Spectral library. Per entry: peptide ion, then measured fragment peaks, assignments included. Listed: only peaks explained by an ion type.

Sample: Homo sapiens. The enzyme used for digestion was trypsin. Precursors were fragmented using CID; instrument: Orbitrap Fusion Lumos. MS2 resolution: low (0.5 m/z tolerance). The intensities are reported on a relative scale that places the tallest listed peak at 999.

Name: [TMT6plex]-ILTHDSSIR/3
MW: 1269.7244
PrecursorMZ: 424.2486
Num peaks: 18
175.15 69 y1
338.89 128 b4-H2O++
343.30 56 b1
347.96 366 b4++
357.88 506 y6++
375.19 93 y3
405.29 687 b5++
418.26 999 prec-H2O+++
448.70 138 b6++
456.35 185 b2
462.26 486 y4
463.25 89 y4 isotope
483.37 92 b7-H2O++
492.39 49 b7++
557.35 658 b3
558.39 100 b3 isotope
577.23 807 y5
578.25 195 y5 isotope
Assignment confidence: 0.99

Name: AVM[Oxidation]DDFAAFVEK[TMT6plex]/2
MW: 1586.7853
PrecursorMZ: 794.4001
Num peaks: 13
376.27 482 y1
505.35 999 y2
506.31 400 y2 isotope
604.37 904 y3
605.43 413 y3 isotope
695.22 174 b6
751.43 948 y4
766.31 313 b7
822.44 581 y5
837.38 413 b8
893.46 336 y6
984.37 251 b9
1083.43 196 b10
Assignment confidence: 0.99

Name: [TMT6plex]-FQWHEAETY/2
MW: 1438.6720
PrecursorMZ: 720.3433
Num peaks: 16
283.21 28 y2
465.23 52 y4-H2O
479.32 328 b5++
505.31 56 b2
514.83 349 b6++
579.27 999 b7++
620.90 460 b8-H2O++
629.87 516 b8++
691.35 87 b3
711.47 313 prec-H2O++
749.24 40 y6
828.41 148 b4
829.49 22 b4 isotope
957.53 132 b5
1028.63 77 b6
1157.58 27 b7
Assignment confidence: 0.99

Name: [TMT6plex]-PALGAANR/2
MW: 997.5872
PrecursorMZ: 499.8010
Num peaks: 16
175.12 148 y1
272.08 75 y2-NH3
301.18 56 y6++
370.14 54 a2
398.26 270 b2
483.32 116 a3
488.19 226 y5
491.06 999 prec-H2O++
511.27 178 b3
568.36 143 b4
601.37 150 y6
639.35 264 b5
672.41 130 y7
710.37 277 b6
824.46 347 b7
825.44 47 b7 isotope
Assignment confidence: 0.99

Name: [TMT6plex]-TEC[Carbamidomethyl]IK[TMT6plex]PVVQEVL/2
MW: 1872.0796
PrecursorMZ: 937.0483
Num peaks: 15
460.21 41 b2
620.36 55 b3
643.93 184 b7++
693.50 220 b8++
733.29 51 b4
757.39 289 b9++
783.47 64 y7
822.10 999 b10++
871.28 494 b11++
927.78 90 prec-H2O++
1090.63 181 b5
1140.64 64 y8
1286.83 51 b7
1385.76 74 b8
1413.75 38 y10
Assignment confidence: 0.99